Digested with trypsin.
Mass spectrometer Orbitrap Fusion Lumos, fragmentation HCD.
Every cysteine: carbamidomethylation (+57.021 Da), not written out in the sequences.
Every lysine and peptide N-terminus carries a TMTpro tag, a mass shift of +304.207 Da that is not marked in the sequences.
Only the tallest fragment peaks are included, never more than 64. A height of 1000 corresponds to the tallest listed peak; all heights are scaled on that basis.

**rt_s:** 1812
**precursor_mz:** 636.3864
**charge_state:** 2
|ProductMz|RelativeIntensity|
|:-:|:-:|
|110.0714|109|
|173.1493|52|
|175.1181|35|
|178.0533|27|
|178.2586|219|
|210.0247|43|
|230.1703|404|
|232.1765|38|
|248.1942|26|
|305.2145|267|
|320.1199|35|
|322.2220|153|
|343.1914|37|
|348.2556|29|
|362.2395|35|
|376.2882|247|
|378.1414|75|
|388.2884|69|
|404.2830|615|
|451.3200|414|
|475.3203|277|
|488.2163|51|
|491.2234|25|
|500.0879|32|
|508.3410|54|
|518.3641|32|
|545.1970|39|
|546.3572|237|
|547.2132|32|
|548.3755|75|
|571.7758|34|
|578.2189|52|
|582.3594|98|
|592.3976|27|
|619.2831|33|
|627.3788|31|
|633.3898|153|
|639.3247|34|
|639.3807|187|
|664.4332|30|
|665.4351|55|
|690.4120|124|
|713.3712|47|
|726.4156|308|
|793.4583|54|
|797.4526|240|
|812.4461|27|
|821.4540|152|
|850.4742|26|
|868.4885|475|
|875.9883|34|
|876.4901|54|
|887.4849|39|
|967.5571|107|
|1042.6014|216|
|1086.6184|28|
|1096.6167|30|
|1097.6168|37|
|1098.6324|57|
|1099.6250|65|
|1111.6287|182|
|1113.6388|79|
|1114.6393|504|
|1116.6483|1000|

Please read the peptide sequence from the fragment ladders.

A precursor at m/z 636.3864 with charge 2+ means a neutral mass of 1270.758 Da.

y series (read from the C-terminus; start 19.018, water plus a proton):
y1 451.3200: +432.3022 = K(+304.21)
y2 582.3594: +131.0394 = M
y3 639.3807: +57.0213 = G
y4 726.4156: +87.0349 = S
y5 797.4526: +71.0370 = A
Subtract the last y ion from the whole peptide (MH+): 474.31 = possibly A + V, or G + L/I, after taking off the terminal +304.21 (order not shown)

Take a proton (1.007) as the start and read the b series from the N-terminus:
b1 362.2395: +361.2322 = G with the terminal +304.21
b2 475.3203: +113.0808 = L/I
b3 546.3572: +71.0369 = A
b4 633.3898: +87.0326 = S
b5 690.4120: +57.0222 = G
b6 821.4540: +131.0420 = M
Delta (MH+ - H2O - last b): 432.30 = K(+304.21)

With a calculated mass of 1270.756 Da, GIASGMK is the matched peptide. Caveat: nothing in these steps tells L from I.

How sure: 0.99
Fragment assignments:
- 305.21: cleaved tag
- 362.24: b1
- 451.32: y1
- 475.32: b2
- 518.36: a3
- 546.36: b3
- 582.36: y2
- 627.38: precursor-18^2
- 633.39: b4
- 639.38: y3
- 690.41: b5
- 726.42: y4
- 793.46: a6
- 797.45: y5
- 821.45: b6